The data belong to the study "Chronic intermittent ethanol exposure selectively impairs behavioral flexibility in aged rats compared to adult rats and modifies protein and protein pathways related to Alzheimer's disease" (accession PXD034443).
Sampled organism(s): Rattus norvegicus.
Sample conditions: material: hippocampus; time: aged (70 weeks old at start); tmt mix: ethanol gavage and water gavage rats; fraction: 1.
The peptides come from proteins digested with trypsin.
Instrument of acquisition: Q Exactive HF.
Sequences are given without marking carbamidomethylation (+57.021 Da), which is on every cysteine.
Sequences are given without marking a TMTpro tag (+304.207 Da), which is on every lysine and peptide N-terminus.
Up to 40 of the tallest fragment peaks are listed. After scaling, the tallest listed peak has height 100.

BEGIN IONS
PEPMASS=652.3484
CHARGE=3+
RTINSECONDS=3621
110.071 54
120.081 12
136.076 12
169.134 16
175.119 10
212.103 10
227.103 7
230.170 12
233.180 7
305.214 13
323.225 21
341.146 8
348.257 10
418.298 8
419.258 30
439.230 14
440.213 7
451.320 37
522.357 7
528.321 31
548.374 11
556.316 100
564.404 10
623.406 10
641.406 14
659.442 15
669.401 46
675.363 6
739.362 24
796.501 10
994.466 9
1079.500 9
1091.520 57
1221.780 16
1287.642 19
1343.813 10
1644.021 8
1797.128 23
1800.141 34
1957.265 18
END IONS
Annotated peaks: 175.119 [y1 +R]; 439.230 [y3 +TY]; 440.213 [y7 2+]; 419.258 [b1 +N]; 556.316 [b2 +H]; 669.401 [b3 +L]; 528.321 [a2]; 641.406 [a3]; 212.103 [PN internal]; 110.071 [H immonium]; 136.076 [Y immonium]; 305.214 [intact tag]
Call: NHLPVPNLDPDTYR (90%)
Modifications: only the fixed ones
Theoretical neutral mass: 1954.0233 Da
Bond coverage: 6 of 13
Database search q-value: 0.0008
Source protein: Sulfite oxidase, mitochondrial (Suox, Q07116)
Neutral mass: 1954.023 Da